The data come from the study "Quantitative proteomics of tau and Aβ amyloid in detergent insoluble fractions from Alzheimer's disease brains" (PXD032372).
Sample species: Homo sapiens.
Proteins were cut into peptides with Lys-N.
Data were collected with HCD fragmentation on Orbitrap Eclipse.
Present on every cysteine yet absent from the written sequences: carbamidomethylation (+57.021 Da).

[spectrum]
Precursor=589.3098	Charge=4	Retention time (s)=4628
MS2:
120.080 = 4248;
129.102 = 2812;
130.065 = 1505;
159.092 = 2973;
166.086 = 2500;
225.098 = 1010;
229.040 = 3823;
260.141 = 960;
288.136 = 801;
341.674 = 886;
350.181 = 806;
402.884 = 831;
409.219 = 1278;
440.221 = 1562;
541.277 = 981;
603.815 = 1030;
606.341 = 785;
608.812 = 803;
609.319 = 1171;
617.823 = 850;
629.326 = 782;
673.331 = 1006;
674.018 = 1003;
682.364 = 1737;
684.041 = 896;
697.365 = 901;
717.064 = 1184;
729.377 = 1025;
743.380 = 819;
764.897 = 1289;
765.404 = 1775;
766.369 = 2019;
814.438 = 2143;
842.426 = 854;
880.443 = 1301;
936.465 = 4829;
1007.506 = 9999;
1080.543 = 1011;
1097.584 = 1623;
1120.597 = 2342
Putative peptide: KSSHTWVALSHIAGLCNRAVF
P(correct): 0.99
Chemical formula: C105H164N32O28S
Mass error: -0.5 ppm
Intensity explained: 73%
Backbone bonds with an ion: 13 of 20
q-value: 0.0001
Protein's organism: Homo sapiens
Stretches of unproven order: K1-H4, L9-S10, G14-L15, N17-A19
Explained peaks:
* 1007.506 = y9
* 936.465 = y8
* 120.080 = imm F
* 159.092 = imm W
* 166.086 = y1
* 1120.597 = y10
* 814.438 = y15^2
* 766.369 = y6
* 765.404 = y14^2 isotope
* 1097.584 = b10
* 440.221 = b4
* 880.443 = b8-NH3
* 764.897 = y14^2
* 409.219 = ALSH internal
* 609.319 = b11-NH3^2
* 729.377 = y13^2
* 1080.543 = b10-NH3
* 225.098 = SH internal
* 541.277 = b5
* 260.141 = TW-CO internal
* 697.365 = b19^3
* 617.823 = b11^2
* 608.812 = b11-H2O^2
* 288.136 = TW internal
* 606.341 = y5
* 629.326 = y11^2